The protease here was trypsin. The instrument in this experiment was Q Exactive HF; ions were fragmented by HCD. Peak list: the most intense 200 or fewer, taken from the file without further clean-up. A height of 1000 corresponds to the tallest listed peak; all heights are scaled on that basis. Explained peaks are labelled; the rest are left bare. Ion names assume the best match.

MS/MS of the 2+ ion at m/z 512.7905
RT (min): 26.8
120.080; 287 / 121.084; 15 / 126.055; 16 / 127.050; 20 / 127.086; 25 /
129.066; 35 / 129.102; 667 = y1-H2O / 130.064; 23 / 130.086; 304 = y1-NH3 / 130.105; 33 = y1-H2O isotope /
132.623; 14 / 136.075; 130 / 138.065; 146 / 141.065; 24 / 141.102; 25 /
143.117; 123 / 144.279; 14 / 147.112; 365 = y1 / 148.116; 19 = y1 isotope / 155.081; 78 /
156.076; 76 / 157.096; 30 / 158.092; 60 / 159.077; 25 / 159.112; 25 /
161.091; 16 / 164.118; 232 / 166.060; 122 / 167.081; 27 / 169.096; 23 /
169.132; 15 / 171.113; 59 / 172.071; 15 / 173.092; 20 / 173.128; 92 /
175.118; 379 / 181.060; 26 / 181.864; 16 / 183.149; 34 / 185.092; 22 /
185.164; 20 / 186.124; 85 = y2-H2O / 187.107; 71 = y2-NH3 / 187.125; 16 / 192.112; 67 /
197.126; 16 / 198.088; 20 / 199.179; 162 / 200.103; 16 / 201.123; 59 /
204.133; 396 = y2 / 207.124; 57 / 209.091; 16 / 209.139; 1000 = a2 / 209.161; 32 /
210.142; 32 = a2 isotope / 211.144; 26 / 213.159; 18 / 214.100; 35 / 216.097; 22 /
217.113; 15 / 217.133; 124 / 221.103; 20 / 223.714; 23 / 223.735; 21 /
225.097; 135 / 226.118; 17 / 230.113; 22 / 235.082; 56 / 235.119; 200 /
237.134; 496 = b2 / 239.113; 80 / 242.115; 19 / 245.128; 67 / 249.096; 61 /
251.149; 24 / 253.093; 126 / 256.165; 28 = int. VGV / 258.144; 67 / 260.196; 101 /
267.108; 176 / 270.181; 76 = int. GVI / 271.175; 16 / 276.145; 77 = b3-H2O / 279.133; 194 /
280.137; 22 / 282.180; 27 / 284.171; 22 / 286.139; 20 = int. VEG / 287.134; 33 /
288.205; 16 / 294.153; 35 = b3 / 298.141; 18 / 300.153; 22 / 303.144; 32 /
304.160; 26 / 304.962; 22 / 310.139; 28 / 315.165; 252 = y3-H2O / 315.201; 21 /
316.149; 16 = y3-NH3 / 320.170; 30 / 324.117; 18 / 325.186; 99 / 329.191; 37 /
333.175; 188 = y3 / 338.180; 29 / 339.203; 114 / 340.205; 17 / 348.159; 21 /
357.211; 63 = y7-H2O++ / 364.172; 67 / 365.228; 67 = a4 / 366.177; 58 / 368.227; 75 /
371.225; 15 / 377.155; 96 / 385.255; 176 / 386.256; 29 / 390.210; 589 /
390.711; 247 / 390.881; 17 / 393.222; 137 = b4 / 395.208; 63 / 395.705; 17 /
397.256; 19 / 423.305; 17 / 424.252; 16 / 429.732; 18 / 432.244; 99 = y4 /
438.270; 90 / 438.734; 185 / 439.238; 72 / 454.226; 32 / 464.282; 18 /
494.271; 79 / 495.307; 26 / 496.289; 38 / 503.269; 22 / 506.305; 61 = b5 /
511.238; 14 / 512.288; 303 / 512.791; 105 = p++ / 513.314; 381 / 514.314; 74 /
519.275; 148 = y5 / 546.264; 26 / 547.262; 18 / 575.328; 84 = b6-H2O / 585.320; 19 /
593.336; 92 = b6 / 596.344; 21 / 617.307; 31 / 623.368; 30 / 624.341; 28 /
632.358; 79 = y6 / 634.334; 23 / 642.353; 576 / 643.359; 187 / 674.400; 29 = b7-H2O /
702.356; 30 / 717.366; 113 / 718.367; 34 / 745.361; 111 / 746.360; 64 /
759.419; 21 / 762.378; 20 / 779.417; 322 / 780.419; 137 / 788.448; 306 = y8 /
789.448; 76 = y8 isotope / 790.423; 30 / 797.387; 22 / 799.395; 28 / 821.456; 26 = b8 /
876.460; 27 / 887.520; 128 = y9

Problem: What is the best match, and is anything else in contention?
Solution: HVGVISVEGK
Chance of being right: 0.99
Looks chimeric with: FPHEQPLR/2 at m/z 512.27, with y1 175.118, b2 245.128, y3 385.255, y4 513.314, y5 642.353, y6 779.417, y7 876.460